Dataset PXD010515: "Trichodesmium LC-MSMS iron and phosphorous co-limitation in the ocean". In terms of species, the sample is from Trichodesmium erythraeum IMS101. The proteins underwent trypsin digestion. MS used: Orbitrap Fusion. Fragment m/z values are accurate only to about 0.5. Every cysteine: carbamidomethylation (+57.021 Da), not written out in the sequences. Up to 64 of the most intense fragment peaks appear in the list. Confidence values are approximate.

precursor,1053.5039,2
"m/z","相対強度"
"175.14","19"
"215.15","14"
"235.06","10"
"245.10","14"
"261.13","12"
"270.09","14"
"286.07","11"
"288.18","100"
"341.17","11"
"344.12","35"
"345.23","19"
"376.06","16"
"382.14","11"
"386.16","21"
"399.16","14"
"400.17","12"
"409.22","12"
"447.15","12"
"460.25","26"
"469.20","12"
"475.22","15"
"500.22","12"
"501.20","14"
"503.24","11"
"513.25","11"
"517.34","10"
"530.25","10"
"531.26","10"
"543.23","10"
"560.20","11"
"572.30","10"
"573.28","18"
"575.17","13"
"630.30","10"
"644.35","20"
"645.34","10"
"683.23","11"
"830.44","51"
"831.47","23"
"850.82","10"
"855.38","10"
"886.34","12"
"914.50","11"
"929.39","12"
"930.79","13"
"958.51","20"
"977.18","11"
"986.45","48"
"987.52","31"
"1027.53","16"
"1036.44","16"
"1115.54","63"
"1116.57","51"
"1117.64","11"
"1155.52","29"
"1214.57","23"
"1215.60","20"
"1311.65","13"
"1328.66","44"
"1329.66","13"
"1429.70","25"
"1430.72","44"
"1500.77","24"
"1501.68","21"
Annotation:
175.14 y1
288.18 y2
460.25 y4
573.28 y5
644.35 y6
830.44 y7
929.39 y8
986.45 y9
1115.54 y10
1214.57 y11
1328.66 y12
1429.70 y13
1500.77 y14
215.15 b2
344.12 b3
475.22 b4
270.09 y2-H2O
386.16 y3-NH3
1311.65 y12-NH3
447.15 a4
645.34 y6 isotope
831.47 y7 isotope
987.52 y9 isotope
1116.57 y10 isotope
1215.60 y11 isotope
1329.66 y12 isotope
1501.68 y14 isotope
Best hit: VDEMMATNVEGVWAIGDIR [99%]
Modified residues: none; Theoretical neutral mass: 2104.9922 Da; Explained intensity: 60%; Bond coverage: 16 of 18; From protein: Thioredoxin-disulfide reductase (Tery_1699, Q114W0); Protein positions: 262-280; Protein's organism: Trichodesmium erythraeum; Neutral mass: 2104.993 Da; Stretches of unproven order: V1-D2, G16-D17